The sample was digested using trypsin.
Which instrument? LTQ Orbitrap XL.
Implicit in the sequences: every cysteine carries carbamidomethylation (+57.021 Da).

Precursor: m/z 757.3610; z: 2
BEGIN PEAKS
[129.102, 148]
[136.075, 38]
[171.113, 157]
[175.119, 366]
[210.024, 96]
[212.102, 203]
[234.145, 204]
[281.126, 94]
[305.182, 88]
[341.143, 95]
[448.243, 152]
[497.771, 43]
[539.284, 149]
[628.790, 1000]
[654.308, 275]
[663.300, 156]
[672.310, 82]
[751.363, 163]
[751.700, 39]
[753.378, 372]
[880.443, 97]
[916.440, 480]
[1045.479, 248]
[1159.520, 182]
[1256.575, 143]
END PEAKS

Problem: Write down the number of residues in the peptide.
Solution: 14 residues long.

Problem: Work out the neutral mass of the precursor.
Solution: 1512.707 Da, which is the difference m/z − 1.00728 multiplied by 2.

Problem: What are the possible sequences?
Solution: {"LGSPNEYVDYAASK": "99%"}

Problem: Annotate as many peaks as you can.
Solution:
mz,ion
628.790,y(11)(2+)
916.440,y(8)
753.378,y(7)
654.308,y(6)
1045.479,y(9)
234.145,y(2)
212.102,internal PN
1159.520,y(10)
171.113,b(2)
663.300,y(12)-H2O(2+)
539.284,y(5)
129.102,y(1)-H2O
1256.575,y(11)
341.143,internal PNE
305.182,y(3)
672.310,y(12)(2+)
136.075,imm. Y

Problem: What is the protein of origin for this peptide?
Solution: 2,3-dihydroxy-2,3-dihydro-p-cumate dehydrogenase (PP_3547, Q88H18), residues 213 to 226.

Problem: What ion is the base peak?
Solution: The peak at m/z 628.790 comes from y(11)(2+), that is, the last 11 residues (PNEYVDYAASK), charge 2+.